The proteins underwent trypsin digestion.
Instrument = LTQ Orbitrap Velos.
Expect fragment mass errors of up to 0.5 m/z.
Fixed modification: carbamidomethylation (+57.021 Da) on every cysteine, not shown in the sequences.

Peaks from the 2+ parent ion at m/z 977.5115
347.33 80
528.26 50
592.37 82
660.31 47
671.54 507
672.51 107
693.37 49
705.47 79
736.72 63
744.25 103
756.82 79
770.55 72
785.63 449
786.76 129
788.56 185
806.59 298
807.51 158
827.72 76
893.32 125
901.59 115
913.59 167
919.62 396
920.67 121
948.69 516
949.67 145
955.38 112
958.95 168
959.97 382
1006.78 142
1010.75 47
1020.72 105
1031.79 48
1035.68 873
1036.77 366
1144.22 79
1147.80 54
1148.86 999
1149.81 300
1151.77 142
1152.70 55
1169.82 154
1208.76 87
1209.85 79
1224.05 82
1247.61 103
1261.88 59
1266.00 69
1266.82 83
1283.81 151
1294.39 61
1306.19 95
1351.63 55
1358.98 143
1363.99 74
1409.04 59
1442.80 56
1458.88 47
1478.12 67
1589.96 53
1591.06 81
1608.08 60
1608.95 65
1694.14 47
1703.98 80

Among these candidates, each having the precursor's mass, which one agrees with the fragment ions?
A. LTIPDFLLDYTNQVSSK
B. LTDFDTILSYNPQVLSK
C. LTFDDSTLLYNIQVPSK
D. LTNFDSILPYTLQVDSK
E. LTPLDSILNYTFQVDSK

The answer is LTDFDTILSYNPQVLSK, option B. The b and y ion matches total 2 for A, 16 for B, 10 for C, 3 for D and 1 for E.

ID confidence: 99%
Ions assigned:
y3 +LSK: 347.33
y6 +PQV: 671.54
y7 +N: 785.63
y8 +Y: 948.69
y9 +S: 1035.68
y10 +L: 1148.86
y11 +I: 1261.88
b5: 592.37
b6 +T: 693.37
b7 +I: 806.59
b8 +L: 919.62
b9 +S: 1006.78
b10 +Y: 1169.82
b11 +N: 1283.81
b7-H2O: 788.56
b8-H2O: 901.59
b10-H2O: 1151.77
b11-NH3: 1266.82
b14-H2O: 1589.96
b15-NH3: 1703.98
y6 isotope: 672.51
y7 isotope: 786.76
b7 isotope: 807.51
b8 isotope: 920.67
y8 isotope: 949.67
y9 isotope: 1036.77
y10 isotope: 1149.81
b10-H2O isotope: 1152.70